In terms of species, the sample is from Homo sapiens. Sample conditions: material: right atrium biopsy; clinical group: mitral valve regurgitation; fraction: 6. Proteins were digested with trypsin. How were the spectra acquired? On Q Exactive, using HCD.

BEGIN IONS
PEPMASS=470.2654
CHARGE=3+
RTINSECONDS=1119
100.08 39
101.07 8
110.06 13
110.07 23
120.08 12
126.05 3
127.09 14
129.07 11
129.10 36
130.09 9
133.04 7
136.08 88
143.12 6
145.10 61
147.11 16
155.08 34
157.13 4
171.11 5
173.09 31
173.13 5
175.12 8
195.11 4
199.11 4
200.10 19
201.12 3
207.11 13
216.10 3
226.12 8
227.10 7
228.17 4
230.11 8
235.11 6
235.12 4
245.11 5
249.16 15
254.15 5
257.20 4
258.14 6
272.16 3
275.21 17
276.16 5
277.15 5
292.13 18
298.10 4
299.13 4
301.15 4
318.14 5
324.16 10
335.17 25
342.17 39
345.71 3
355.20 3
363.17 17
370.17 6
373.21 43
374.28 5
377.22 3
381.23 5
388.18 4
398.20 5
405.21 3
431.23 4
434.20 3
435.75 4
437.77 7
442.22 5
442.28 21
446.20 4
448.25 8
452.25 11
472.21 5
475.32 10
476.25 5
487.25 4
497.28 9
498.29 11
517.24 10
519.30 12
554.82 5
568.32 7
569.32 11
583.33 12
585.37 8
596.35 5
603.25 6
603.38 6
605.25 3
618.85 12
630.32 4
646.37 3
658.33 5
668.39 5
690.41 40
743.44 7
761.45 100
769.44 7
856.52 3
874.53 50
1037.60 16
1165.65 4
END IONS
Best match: ATAGAYIASQTVKK (high)
Mods: none | Calculated mass: 1407.7722 Da | Precursor mass error: +1.6 ppm | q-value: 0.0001 | Protein match: Proteasome subunit beta type-5 (PSMB5, P28074) | Residues: 79-92 | Neutral mass: 1407.774 Da
Matched peaks: 147.11 (y1); 275.21 (y2); 374.28 (y3); 475.32 (y4); 603.38 (y5); 690.41 (y6); 345.71 (y6²⁺); 761.45 (y7); 381.23 (y7²⁺); 874.53 (y8); 437.77 (y8²⁺); 1037.60 (y9); 519.30 (y9²⁺); 554.82 (y10²⁺); 1165.65 (y11); 583.33 (y11²⁺); 618.85 (y12²⁺); 173.09 (b2); 301.15 (b4); 129.10 (y1-H2O); 130.09 (y1-NH3); 257.20 (y2-H2O); 585.37 (y5-H2O); 743.44 (y7-H2O); 856.52 (y8-H2O); 155.08 (b2-H2O); 226.12 (b3-H2O); 517.24 (b6-H2O); 630.32 (b7-H2O); 145.10 (a2); 129.07 (int. AG); 173.13 (int. TV-CO); 200.10 (int. AGA); 201.12 (int. TV); 207.11 (int. AY-CO); 216.10 (int. SQ); 228.17 (int. VK); 230.11 (int. QT); 235.11 (int. AY); 249.16 (int. YI-CO); 254.15 (int. IAS-H2O); 272.16 (int. IAS); 277.15 (int. YI); 292.13 (int. GAY); 363.17 (int. AGAY); 388.18 (int. ASQT); 405.21 (int. GAYI); 101.07 (Imm-Q); 136.08 (Imm-Y)